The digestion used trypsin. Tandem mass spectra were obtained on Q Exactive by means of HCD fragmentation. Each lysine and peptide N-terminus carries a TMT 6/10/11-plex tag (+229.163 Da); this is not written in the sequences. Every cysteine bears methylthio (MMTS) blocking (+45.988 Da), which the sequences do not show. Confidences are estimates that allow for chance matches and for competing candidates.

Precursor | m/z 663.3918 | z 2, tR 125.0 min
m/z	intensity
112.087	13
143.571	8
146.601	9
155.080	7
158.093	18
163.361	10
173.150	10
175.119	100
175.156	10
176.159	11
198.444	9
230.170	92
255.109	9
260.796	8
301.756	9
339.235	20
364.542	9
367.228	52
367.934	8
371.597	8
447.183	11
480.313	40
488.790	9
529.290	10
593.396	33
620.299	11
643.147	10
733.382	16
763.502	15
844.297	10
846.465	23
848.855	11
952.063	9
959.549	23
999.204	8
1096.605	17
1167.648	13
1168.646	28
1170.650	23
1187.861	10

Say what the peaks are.
m/z 112.09: R-NH3 immonium
m/z 158.09: y1-NH3+
m/z 175.12: y1+
m/z 230.17: intact tag
m/z 339.24: a1+
m/z 367.23: b1+
m/z 447.18: y4-NH3+
m/z 480.31: b2+
m/z 593.40: b3+
m/z 620.30: y6+
m/z 733.38: y7+
m/z 763.50: b5+
m/z 846.47: y8+
m/z 959.55: y9+

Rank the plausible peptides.
HLLIGVSSDR
Match probability: 99%
Next best: none in contention

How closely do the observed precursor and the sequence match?
The error is +1.9 ppm, given a calculated m/z of 663.3906.

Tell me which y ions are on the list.
y1, y6, y7, y8 and y9.